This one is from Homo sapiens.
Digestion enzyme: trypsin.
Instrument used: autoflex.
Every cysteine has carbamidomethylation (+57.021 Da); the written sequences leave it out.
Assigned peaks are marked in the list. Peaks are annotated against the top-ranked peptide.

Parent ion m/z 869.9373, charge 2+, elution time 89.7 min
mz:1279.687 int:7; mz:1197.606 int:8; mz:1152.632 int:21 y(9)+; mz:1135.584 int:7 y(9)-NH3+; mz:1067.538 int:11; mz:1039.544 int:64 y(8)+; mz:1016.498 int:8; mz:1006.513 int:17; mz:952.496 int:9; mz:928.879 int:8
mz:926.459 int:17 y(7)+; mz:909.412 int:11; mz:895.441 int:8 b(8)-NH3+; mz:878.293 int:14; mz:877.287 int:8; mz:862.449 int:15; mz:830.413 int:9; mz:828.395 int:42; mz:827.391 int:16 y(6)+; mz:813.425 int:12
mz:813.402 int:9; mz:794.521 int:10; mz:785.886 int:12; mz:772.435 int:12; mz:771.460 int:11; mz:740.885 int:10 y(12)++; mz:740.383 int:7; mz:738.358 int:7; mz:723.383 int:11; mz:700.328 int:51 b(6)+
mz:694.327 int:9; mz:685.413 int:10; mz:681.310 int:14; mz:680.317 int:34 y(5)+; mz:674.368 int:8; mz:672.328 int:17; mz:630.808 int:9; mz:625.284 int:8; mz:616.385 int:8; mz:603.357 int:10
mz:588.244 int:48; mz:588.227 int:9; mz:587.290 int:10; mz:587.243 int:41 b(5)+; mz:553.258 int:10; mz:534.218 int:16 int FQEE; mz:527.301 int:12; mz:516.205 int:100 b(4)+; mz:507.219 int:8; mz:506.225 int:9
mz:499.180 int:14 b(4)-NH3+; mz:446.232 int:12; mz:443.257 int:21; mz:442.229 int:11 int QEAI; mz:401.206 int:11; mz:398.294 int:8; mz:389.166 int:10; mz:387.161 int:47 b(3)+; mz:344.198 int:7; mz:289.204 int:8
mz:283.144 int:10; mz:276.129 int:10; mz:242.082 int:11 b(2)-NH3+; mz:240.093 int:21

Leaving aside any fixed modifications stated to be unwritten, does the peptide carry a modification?
Yes, the peptide is modified: cyclisation to pyroglutamate on the N-terminus.

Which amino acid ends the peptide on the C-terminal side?
K = lysine.

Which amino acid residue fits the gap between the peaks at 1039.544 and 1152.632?
Difference 113.088, in line with leucine or isoleucine (L/I) (residue mass 113.084).

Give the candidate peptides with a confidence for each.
{"(pyro)-QFQEAIIVFQEEFK": "99%"}